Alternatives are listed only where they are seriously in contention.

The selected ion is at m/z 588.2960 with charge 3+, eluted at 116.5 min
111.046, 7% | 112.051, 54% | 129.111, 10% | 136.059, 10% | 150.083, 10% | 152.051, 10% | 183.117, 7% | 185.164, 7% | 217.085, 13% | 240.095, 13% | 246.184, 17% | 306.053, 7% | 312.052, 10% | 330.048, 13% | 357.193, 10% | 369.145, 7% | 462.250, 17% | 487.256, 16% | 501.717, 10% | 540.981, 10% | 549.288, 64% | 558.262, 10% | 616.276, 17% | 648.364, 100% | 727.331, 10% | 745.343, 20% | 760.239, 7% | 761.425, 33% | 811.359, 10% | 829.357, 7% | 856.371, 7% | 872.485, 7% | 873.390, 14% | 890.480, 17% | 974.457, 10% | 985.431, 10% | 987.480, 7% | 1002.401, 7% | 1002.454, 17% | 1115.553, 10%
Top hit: KKDDEEQEIVSSEVK
P(correct): 99%
PTMs: none | Elemental formula: C73H123N19O31 | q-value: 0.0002 | Neutral mass: 1761.866 Da | Order taken from the database: K1-D4, S12-E13, V14-K15
Fragment assignments:
mz,ion
246.184,y_2
462.250,y_4
487.256,b_4
501.717,b_8^2
549.288,y_5
558.262,b_9^2
648.364,y_6
727.331,b_6-18
745.343,b_6
856.371,b_7-17
872.485,y_8-18
873.390,b_7
890.480,y_8
985.431,b_8-17
1002.454,b_8

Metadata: The sample was obtained from Arabidopsis thaliana. Phosphopeptide-enriched protein digests from Arabidopsis plants analysed by LC-MS/MS on a TripleTOF 5600. Proteins were proteolysed with trypsin. Instrument | TripleTOF 5600.